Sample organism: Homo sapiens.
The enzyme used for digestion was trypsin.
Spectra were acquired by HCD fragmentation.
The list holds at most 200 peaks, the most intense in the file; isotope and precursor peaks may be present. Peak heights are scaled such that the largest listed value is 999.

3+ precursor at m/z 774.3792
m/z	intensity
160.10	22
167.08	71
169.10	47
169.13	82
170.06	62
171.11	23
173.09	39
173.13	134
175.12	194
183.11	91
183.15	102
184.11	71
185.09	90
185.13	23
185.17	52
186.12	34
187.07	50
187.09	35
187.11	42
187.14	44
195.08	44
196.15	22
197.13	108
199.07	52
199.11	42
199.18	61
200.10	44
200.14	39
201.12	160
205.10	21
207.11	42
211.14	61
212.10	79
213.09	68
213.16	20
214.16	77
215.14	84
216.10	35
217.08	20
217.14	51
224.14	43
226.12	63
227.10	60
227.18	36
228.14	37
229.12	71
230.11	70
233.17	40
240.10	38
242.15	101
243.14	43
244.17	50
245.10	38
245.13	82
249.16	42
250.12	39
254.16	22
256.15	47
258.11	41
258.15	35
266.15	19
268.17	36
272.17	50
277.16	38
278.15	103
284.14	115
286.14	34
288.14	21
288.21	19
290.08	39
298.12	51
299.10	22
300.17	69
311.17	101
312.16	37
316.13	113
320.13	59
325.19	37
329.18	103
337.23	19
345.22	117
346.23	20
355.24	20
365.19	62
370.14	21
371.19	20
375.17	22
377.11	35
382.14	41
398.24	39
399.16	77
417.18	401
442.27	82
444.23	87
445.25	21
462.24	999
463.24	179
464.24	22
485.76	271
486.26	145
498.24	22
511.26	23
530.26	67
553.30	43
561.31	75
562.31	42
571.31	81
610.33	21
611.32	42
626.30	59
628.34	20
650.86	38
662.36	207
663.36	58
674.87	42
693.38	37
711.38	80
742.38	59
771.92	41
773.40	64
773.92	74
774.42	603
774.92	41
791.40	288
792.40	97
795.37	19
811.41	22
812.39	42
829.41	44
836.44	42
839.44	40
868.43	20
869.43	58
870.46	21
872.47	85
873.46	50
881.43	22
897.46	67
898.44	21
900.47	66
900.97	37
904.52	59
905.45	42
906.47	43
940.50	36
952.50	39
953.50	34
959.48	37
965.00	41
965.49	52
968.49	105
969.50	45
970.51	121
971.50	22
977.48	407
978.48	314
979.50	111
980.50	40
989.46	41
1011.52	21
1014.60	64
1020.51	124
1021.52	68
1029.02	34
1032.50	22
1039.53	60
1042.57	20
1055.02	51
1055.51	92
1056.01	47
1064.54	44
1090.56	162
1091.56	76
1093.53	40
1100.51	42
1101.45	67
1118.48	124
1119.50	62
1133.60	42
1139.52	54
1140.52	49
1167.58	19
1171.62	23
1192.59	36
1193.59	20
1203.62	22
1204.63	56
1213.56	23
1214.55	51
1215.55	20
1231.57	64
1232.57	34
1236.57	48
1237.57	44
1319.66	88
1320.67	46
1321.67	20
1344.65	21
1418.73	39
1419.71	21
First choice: VTQLEGNSC(cam)EILWETVPSMK, 0.99
Mods: carbamidomethylation on C9; Calculated monoisotopic mass: 2320.1079 Da; Mass error: +3.4 ppm; Matched intensity: 37%; Bonds covered: 16 of 19; Protein's organism: Homo sapiens; Order not shown by the fragments: V1-T2, C9-E10, M19-K20
Ions assigned:
278.15: y2
365.19: y3
462.24: y4
561.31: y5
662.36: y6
791.40: y7
977.48: y8
1090.56: y9
201.12: b2
329.18: b3
442.27: b4
571.31: b5
628.34: b6
742.38: b7
829.41: b8
1118.48: b10
1231.57: b11
1344.65: b12
444.23: y4-H2O
959.48: y8-H2O
183.11: b2-H2O
311.17: b3-H2O
312.16: b3-NH3
553.30: b5-H2O
610.33: b6-H2O
812.39: b8-NH3
1101.45: b10-NH3
1213.56: b11-H2O
1214.55: b11-NH3
173.13: a2
371.19: int(QLE)
377.11: int(SC(cam)E)
417.18: int(WET)
463.24: y4 isotope
464.24: y4 2nd isotope
562.31: y5 isotope
663.36: y6 isotope
792.40: y7 isotope
978.48: y8 isotope
1091.56: y9 isotope
1215.55: b11-NH3 isotope
1232.57: b11 isotope